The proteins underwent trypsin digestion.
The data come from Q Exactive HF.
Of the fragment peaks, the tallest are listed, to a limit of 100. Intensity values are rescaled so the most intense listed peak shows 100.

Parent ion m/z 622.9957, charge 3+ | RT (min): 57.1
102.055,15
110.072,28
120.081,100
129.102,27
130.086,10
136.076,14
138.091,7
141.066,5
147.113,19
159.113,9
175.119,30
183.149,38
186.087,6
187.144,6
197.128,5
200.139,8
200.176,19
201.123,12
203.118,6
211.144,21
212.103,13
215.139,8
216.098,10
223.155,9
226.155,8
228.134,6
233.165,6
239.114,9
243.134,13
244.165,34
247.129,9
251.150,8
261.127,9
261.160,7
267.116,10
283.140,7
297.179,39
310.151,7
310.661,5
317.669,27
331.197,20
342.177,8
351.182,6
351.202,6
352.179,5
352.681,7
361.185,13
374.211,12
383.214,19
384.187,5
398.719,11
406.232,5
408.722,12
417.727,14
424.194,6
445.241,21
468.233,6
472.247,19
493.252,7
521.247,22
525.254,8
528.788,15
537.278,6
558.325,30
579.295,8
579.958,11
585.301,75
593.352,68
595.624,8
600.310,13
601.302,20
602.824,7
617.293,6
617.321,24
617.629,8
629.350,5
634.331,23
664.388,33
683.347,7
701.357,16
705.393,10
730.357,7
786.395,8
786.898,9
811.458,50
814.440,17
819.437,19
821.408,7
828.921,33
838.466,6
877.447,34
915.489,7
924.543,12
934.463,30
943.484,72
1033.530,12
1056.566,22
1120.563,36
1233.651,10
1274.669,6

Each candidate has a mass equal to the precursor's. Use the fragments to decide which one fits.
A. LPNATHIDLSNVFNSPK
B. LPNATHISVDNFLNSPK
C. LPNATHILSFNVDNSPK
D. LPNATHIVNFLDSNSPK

B

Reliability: 99%
Peak labels: immonium H = 110.072; immonium F = 120.081; y1-H2O = 129.102; y1-NH3 = 130.086; y1 = 147.113; a2 = 183.149; b2 = 211.144; y2-H2O = 226.155; y2 = 244.165; int PNA = 283.140; int ATH = 310.151; b6++ = 317.669; y3 = 331.197; b7++ = 374.211; int PNAT = 384.187; b8-H2O++ = 408.722; b8++ = 417.727; int NATH = 424.194; y4 = 445.241; int PNATH = 521.247; y5 = 558.325; y16+++ = 585.301; b6 = 634.331; y6 = 705.393; y7 = 819.437; y15++ = 828.921; y16++ = 877.447; y8 = 934.463; y9 = 1033.530; y10 = 1120.563; y11 = 1233.651
Apparently also in the isolation window: RISNETLEIFAPLAHR/3 at m/z 623.01, with y1 = 175.119; y3 = 383.214; y5 = 593.352; b5 = 600.310; y6 = 664.388; b6 = 701.357; y7 = 811.458; b7 = 814.440; y8 = 924.543; b8 = 943.484; b9 = 1056.566; b11 = 1274.669